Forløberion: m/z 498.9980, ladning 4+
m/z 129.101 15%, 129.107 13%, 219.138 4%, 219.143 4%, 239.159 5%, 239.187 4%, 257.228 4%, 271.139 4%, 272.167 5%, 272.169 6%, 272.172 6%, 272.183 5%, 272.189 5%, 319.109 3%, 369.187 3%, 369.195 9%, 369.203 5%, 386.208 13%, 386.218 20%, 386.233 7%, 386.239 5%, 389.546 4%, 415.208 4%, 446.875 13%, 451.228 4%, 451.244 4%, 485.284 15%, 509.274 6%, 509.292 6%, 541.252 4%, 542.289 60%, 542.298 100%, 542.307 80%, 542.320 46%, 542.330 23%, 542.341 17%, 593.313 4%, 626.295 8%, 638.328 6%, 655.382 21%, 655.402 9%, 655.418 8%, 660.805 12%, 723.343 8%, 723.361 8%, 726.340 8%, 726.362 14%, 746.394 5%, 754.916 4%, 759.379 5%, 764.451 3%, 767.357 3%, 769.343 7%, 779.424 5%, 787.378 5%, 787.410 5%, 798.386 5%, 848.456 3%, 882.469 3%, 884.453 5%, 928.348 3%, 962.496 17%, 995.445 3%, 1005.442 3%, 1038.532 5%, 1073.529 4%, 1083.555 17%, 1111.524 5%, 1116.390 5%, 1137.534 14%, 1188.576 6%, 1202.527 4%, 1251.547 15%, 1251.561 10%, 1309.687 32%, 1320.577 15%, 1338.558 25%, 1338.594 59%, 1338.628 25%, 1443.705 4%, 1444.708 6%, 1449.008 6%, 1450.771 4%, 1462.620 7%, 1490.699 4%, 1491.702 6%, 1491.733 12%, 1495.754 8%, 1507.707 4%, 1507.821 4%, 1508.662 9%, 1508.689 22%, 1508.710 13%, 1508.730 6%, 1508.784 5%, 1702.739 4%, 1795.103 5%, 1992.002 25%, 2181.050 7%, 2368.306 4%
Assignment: ERTFRNWM(ox)NSLGVNPR [highly likely]
Calculated mass: 1991.9748 Da; Mass error: -6.0 ppm; Matched intensity: 29%; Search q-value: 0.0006; From protein: Plastin-2 (LCP1, P13796); Residues: 397-412; Precursor neutral mass: 1991.963 Da; Order taken from the database: E1-M8, P15-R16
Marked peaks: GVN internal (271.139); y(2) (272.172); b(3)-H2O (369.187); y(3) (386.218); b(10)^3 (446.875); y(4) (485.284); y(5) (542.307); b(9)^2 (626.295); y(6) (655.382); b(10)-H2O^2 (660.805); b(11)^2 (726.340); b(6)-NH3 (787.378); b(8)-CH4SO (1073.529); b(8) (1137.534); b(9) (1251.561); b(10)-H2O (1320.577); b(10) (1338.594); b(12)-CH4SO (1444.708); b(12)-H2O (1490.699); b(12)-NH3 (1491.702); b(12) (1508.710)

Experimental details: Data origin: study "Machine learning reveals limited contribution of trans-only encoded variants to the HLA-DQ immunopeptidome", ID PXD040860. This sample is of Homo sapiens origin. Conditions of this sample: run type: fraction series; strain: IHW09090; material: HLA-homozygous B lymphoblastoid cells; medium: RPMI with 15% fetal bovine serum and sodium pyruvate; extract: HLA-DQ-bound peptides (SPVL3 antibody affinity eluate); fraction: RP-HPLC fraction 23. Digestion protocol: none (no protease). MS instrument: TripleTOF 5600.